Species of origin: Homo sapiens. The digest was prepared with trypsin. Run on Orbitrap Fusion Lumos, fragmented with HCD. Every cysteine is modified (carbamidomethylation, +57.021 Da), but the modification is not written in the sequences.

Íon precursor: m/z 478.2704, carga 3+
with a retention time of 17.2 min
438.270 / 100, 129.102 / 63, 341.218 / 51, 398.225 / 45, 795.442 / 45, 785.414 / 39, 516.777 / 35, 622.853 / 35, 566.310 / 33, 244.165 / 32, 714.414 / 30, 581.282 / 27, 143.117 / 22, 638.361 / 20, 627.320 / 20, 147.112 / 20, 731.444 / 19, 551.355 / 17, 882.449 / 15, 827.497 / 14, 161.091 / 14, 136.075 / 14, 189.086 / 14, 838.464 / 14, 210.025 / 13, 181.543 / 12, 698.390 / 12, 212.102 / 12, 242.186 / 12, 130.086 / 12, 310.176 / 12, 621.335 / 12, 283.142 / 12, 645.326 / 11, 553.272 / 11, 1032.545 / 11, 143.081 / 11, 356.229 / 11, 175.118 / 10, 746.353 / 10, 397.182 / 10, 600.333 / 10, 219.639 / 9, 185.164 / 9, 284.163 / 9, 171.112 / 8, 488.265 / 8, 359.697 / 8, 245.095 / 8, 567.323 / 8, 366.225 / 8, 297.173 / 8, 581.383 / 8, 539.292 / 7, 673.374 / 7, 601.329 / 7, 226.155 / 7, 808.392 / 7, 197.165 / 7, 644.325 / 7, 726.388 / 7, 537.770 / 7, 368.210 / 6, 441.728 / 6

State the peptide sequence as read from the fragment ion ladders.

From precursor m/z 478.2704 and charge 3+, the neutral mass comes to 1431.789 Da.

y series | from C-terminus | start H2O + H+ (19.018):
y1 147.112: +128.094 = K
y2 244.165: +97.053 = P
y3 341.218: +97.053 = P
y4 438.270: +97.052 = P
y5 551.355: +113.085 = L/I
y6 698.390: +147.035 = M(+15.99)
y7 795.442: +97.052 = P
Difference between MH+ and the last y ion: 637.35 = an unread stretch

The b series is read from the N-terminus and starts from a proton (1.007):
b2 242.186: +241.179 = a gap (could be K + L/I, in either order)
b3 356.229: +114.043 = N
b5 567.323: +211.094 = a gap (could be N + P, in either order)
b6 638.361: +71.038 = A
b8 882.449: +244.088 = a gap (could be D + E, or M(+15.99) + P, in either order)

The steps fix {241.179}N{211.094}APM[+15.9949]LPPPK, where a mass stands for residues that they leave open. Read L as L or I.

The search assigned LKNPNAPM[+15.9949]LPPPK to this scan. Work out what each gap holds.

Gap 241.179 -> LK (241.179)
Gap 211.094 -> PN (211.096)
Peptide mass: 1431.791 Da (calculated).

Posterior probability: 0.99
Fragment ions: 147.112 [y1], 244.165 [y2], 341.218 [y3], 171.112 [y3^2], 438.270 [y4], 219.639 [y4^2], 551.355 [y5], 698.390 [y6], 795.442 [y7], 398.225 [y7^2], 539.292 [y10^2], 242.186 [b2], 356.229 [b3], 567.323 [b5], 284.163 [b5^2], 638.361 [b6], 368.210 [b7^2], 882.449 [b8], 441.728 [b8^2], 129.102 [y1-H2O], 130.086 [y1-NH3], 226.155 [y2-H2O], 731.444 [y7-CH4SO], 366.225 [y7-CH4SO^2], 621.335 [b6-NH3], 359.697 [b7-NH3^2], 212.102 [int(NP)], 245.095 [int(PM[+15.9949])], 283.142 [int(PNA)], 397.182 [int(NPNA)]